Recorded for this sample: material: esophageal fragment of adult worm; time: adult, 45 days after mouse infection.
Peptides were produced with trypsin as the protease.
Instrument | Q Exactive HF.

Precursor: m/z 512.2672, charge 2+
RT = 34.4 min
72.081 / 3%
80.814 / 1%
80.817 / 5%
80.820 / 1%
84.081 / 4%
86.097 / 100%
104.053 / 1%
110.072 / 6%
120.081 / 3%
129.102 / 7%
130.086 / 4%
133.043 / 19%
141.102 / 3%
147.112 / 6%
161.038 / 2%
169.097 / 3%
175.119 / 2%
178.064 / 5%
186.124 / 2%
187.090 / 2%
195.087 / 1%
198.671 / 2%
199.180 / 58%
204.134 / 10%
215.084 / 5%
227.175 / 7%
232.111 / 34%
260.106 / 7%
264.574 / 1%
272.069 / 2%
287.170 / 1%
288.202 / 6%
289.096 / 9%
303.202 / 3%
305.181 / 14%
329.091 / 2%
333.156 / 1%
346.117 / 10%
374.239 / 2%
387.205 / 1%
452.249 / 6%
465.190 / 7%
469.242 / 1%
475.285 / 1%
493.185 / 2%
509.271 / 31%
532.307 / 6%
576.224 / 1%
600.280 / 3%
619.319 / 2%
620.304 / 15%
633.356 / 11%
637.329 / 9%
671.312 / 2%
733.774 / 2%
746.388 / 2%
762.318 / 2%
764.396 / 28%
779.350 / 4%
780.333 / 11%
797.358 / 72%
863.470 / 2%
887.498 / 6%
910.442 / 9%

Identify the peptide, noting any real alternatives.
LIC(+57.02)QGFTGK
Assignment confidence: very strong

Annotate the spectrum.
immonium L/I	86.097
y7	797.358
a2	199.180
y5	509.271
immonium C(cam)	133.043
y6-NH3	620.304
y3	305.181
y7-NH3	780.333
y2	204.134
int C(+57.02)QG	346.117
y8	910.442
int C(+57.02)Q	289.096
y6	637.329
y1-H2O	129.102
b2	227.175
y4	452.249
y1	147.112
y7-H2O	779.350
y1-NH3	130.086
immonium K-NH3	84.081
immonium F	120.081
int C(+57.02)QGF	493.185
y2-H2O	186.124
y6-H2O	619.319
b3	387.205
int QGF	333.156
y3-H2O	287.170

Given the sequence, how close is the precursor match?
Calculation gives m/z 512.2682, hence an error of -2.0 ppm.

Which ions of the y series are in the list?
y1, y2, y3, y4, y5, y6, y7 and y8.